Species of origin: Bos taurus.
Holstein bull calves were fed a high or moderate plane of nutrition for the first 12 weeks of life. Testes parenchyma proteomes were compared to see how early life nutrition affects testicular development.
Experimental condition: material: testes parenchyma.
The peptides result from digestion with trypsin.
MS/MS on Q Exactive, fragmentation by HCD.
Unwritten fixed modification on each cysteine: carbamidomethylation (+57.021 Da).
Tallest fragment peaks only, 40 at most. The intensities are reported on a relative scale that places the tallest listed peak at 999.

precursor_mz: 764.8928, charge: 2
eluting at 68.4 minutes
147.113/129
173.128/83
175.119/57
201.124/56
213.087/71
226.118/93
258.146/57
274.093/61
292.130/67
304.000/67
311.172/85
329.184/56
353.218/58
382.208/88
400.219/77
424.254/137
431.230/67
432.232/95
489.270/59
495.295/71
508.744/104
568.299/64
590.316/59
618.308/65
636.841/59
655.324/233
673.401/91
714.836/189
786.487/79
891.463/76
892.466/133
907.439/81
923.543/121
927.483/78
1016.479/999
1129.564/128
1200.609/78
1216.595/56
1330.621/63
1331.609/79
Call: AASVALPGWSPSETR
How sure: 0.90
Could also be: none
Mods: none; Molecular formula: C67H105N19O22; Monoisotopic mass: 1527.7682 Da; Error: +1.9 ppm; Share of listed intensity explained: 41%; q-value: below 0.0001; From protein: Serine/threonine-protein kinase N2 (PKN2, A0A3Q1LZH0); Taxon: Bos taurus; Neutral mass: 1527.771 Da; Residues whose order the peaks leave open: A1-V4, P7-T14
Peaks accounted for:
175.119 → y(1)
1016.479 → y(9)
508.744 → y(9)++
1129.564 → y(10)
1200.609 → y(11)
329.184 → b(4)
400.219 → b(5)
311.172 → b(4)-H2O
382.208 → b(5)-H2O
495.295 → b(6)-H2O
258.146 → internal ASV